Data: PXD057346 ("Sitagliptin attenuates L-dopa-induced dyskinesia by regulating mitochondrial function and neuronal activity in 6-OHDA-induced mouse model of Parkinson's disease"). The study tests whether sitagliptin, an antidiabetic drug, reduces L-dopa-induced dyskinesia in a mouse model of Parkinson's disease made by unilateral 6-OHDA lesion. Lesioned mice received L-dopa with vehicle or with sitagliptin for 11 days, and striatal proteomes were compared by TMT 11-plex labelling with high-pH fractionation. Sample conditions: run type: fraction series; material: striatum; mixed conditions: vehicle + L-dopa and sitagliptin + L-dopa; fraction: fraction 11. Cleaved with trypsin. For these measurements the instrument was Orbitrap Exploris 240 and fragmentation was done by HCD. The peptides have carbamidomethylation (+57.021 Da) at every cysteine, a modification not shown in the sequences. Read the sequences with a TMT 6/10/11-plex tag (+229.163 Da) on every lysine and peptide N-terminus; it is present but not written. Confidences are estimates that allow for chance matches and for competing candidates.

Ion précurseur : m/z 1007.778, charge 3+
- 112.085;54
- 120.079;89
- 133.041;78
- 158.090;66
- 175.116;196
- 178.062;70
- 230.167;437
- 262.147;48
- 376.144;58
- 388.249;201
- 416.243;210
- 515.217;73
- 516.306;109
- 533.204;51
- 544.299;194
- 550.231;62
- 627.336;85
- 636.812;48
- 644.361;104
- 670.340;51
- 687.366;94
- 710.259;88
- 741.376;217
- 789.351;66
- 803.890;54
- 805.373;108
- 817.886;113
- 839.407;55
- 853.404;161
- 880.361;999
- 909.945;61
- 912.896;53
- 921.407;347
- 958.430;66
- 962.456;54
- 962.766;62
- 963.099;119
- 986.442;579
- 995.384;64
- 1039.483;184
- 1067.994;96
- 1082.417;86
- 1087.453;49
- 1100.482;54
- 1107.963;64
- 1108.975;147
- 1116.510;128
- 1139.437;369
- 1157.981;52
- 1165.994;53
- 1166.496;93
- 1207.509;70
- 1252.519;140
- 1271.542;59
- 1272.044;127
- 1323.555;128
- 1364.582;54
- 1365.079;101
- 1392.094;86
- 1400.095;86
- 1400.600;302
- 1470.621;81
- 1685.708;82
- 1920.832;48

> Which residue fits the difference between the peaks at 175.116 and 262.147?
The gap amounts to 87.031; the matching residue is serine (S) at residue mass 87.032.

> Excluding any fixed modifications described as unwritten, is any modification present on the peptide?
Yes, this peptide has oxidation on M3.

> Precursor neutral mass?
It is 3020.312 Da, since (m/z − 1.00728) × 3 gives that value.

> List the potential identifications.
WQM[Oxidation]NPYDRGSAFAIGSDGLCCQSR (confidence 0.99)

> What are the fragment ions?
- 175.116: y1 +R
- 262.147: y2 +S
- 550.231: y4 +CQ
- 710.259: y5 +C
- 880.361: y7 +GL
- 995.384: y8 +D
- 1082.417: y9 +S
- 1139.437: y10 +G
- 1252.519: y11 +I
- 1323.555: y12 +A
- 1470.621: y13 +F
- 1685.708: y16 +GSA
- 921.407: y17++ +R
- 1108.975: y20++ +PYD
- 1165.994: y21++ +N
- 416.243: b1 +W
- 544.299: b2 +Q
- 805.373: b4 +M[Oxidation]N
- 158.090: y1-NH3
- 533.204: y4-NH3
- 912.896: y17-NH3++
- 627.336: b3-CH4SO
- 741.376: b4-CH4SO
- 1116.510: b7-CH4SO
- 388.249: a1
- 516.306: a2
- 986.442: p-CH4SO+++
- 376.144: internal-PYD
- 112.085: immonium R-NH3
- 120.079: immonium F
- 133.041: immonium C(cam)
- 230.167: tag ion
- 1166.496: y21++ isotope

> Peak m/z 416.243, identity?
The ion observed at m/z 416.243 is b1. It represents the first residue (W), charge 1+.

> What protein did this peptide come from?
ATP-dependent RNA helicase DDX1 (Ddx1, Q91VR5), residues 91 to 114.

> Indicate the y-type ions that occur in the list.
y1, y2, y4, y5, y7, y8, y9, y10, y11, y12, y13, y16, y17, y20 and y21.